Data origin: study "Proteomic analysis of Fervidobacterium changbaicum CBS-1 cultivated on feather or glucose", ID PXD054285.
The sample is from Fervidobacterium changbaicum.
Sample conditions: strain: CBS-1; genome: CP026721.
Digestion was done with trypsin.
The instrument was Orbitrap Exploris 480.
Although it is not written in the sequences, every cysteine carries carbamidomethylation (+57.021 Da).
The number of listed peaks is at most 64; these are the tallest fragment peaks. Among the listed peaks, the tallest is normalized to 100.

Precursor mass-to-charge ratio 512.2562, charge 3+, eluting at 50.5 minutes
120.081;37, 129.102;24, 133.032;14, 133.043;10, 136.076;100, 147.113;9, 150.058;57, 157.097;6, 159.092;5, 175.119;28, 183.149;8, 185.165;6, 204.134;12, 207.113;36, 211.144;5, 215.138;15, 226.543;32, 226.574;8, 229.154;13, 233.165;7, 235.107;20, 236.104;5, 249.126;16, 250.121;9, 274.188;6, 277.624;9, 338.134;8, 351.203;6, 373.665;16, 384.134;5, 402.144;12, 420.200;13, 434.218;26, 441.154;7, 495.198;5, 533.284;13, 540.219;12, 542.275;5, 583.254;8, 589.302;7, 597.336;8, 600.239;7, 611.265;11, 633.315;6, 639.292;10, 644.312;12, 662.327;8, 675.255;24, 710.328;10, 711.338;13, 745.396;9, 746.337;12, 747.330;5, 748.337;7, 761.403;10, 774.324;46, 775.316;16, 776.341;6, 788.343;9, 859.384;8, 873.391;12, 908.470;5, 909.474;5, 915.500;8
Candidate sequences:
  IEDFDGIKEHFGK - 0.90
Formula: C70H103N17O22
Monoisotopic mass: 1533.7464 Da
Bond coverage: 7 of 12
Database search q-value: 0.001
Species: Fervidobacterium changbaicum
Observed mass: 1533.747 Da
Cleavage: one end was not made by the enzyme
Residues whose order the peaks leave open: E2-D3, F4-D5, G6-I7, K8-H10
Peaks accounted for:
- 147.113: y1
- 204.134: y2
- 351.203: y3
- 745.396: y6
- 915.500: y8
- 589.302: y10 2+
- 711.338: y12 2+
- 129.102: y1-H2O
- 215.138: a2
- 120.081: imm F